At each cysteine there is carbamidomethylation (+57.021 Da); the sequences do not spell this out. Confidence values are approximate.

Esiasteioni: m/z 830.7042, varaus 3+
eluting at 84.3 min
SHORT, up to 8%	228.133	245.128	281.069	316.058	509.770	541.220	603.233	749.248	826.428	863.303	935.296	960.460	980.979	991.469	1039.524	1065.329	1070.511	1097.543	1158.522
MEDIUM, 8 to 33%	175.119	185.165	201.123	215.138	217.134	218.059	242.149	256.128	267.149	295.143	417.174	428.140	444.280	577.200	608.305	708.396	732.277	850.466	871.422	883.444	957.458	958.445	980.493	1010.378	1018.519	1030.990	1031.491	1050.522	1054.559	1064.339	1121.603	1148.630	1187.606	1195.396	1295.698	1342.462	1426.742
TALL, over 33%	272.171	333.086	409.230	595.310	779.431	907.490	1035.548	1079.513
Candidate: CGDPFGDGEEMFLQGAAIWHPR (confidence 0.99)
Modifications: only the fixed ones
Monoisotopic mass: 2489.0892 Da
Cleavages seen: 17 of 21
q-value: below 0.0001
Order taken from the database: C1-G2, G6-D7, G8-E10
Annotation: 907.490 (y8), 333.086 (b3), 1035.548 (y9), 272.171 (y2), 595.310 (y4), 1079.513 (y19(2+)), 779.431 (y6), 409.230 (y3), 218.059 (b2), 1148.630 (y10), 708.396 (y5), 850.466 (y7), 1195.396 (b11), 1295.698 (y11), 1018.519 (y9-NH3), 217.134 (internal PF-CO), 175.119 (y1), 1031.491 (y18(2+) isotope), 957.458 (y17(2+)), 417.174 (internal GDPF), 1342.462 (b12), 242.149 (internal LQ), 1030.990 (y18(2+)), 871.422 (y15(2+)), 1426.742 (y12), 749.248 (b7), 245.128 (internal PF), 1070.511 (y19-H2O(2+))

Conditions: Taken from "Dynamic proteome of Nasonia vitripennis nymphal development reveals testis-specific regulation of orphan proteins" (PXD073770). Source organism: Nasonia vitripennis. Proteolysis: trypsin. The peptides were measured on Q Exactive HF.